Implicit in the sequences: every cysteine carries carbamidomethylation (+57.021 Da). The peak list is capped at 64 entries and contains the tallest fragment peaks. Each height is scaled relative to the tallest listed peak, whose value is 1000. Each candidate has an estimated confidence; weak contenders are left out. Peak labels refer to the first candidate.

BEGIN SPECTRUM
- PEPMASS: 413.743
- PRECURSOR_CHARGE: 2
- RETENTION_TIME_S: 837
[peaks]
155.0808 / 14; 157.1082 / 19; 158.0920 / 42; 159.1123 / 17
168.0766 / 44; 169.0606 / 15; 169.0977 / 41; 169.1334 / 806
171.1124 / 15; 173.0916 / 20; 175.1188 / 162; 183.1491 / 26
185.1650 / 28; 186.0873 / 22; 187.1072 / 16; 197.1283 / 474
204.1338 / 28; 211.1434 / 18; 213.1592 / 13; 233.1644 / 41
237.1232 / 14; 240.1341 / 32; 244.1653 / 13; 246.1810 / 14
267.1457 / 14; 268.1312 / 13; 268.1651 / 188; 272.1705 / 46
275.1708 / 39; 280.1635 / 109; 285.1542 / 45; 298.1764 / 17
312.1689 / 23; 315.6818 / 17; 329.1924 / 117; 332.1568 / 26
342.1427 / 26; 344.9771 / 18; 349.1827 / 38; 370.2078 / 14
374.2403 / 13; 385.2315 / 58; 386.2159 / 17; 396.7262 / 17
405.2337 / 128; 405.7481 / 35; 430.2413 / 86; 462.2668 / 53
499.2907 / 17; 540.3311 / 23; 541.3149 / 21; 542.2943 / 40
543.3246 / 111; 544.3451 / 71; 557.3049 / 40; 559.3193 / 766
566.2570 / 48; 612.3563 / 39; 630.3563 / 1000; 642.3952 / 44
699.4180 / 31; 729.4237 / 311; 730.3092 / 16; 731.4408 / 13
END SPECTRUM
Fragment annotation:
- y1, 175.1188
- y3, 349.1827
- y4, 462.2668
- y5, 559.3193
- y5^2+, 280.1635
- y6, 630.3563
- y6^2+, 315.6818
- y7, 729.4237
- b2, 197.1283
- b3, 268.1651
- y1-H2O, 157.1082
- y1-NH3, 158.0920
- y3-NH3, 332.1568
- y5-NH3, 542.2943
- a2, 169.1334
- p-NH3^2+, 405.2337
- AP internal, 169.0977
- VA internal, 171.1124
- PL-CO internal, 183.1491
- PL internal, 211.1434
- PLS internal, 298.1764
Rank 1: PVAPLSSR 99%
Molecular formula: C36H63N11O11
Theoretical neutral mass: 825.4709 Da
Bonds covered: 6 of 7
Observed mass: 825.471 Da

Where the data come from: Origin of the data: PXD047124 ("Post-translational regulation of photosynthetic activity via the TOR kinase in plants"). Biological source: Nicotiana benthamiana. Cleaved with trypsin. Fragmentation by HCD; spectra measured on Q Exactive.